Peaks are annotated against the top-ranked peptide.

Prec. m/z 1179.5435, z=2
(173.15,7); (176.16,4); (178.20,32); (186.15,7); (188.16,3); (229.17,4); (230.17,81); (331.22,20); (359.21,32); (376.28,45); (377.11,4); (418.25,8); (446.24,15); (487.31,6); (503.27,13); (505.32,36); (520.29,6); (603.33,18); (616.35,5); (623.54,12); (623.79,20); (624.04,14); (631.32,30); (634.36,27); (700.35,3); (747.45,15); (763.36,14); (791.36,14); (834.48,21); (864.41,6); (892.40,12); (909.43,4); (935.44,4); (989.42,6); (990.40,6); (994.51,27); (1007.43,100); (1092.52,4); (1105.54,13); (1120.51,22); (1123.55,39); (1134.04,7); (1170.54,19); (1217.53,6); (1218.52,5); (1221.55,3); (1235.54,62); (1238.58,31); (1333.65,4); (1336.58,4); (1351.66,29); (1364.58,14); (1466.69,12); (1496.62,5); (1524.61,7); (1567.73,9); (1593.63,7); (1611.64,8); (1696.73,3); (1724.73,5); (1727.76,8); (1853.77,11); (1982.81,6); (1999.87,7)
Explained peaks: 230.17: cleaved tag, 331.22: a1+, 359.21: b1+, 376.28: y1+, 377.11: C[Carbamidomethyl]TD internal, 418.25: a2+, 446.24: b2+, 487.31: y2-H2O+, 503.27: b3+, 505.32: y2+, 603.33: a4+, 616.35: y3-H2O+, 631.32: b4+, 634.36: y3+, 747.45: y4+, 763.36: a5+, 791.36: b5+, 834.48: y5+, 864.41: a6+, 892.40: b6+, 989.42: b7-H2O+, 990.40: b7-NH3+, 994.51: y6+, 1007.43: b7+, 1092.52: a8+, 1105.54: y7-H2O+, 1120.51: b8+, 1123.55: y7+, 1170.54: precursor-H2O++, 1217.53: b9-H2O+, 1218.52: b9-NH3+, 1221.55: y8-NH3+, 1235.54: b9+, 1238.58: y8+, 1333.65: y9-H2O+, 1336.58: a10+, 1351.66: y9+, 1364.58: b10+, 1466.69: y10+, 1496.62: a11+, 1524.61: b11+, 1567.73: y11+, 1593.63: b12-H2O+, 1611.64: b12+, 1696.73: a13+, 1724.73: b13+, 1727.76: y12+, 1853.77: b14+, 1982.81: b15+, 1999.87: y15+
Proposed sequence: [TMT6plex]-ESGQC[Carbamidomethyl]TDIDEC[Carbamidomethyl]SLEEK[TMT6plex], 99%
Calculated mass: 2357.0769 Da; Mass error: -1.9 ppm; Explained intensity: 88%; Cleavages seen: 15 of 15; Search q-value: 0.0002; From protein: Protein disulfide isomerase Creld2 (Creld2, Q9CYA0); Taxon: Mus musculus; Measured neutral mass: 2357.072 Da

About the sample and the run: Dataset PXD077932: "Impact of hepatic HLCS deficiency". The analysed material came from Mus musculus. Recorded for this sample: run type: fraction series; material: liver; genotype: Hlcs floxed; time: 24 h fasted; tmt mix: eGFP-injected control and iCre-injected Hlcs liver knockout; fraction: 1. Protease used: trypsin. Instrument: Orbitrap Fusion Lumos, HCD.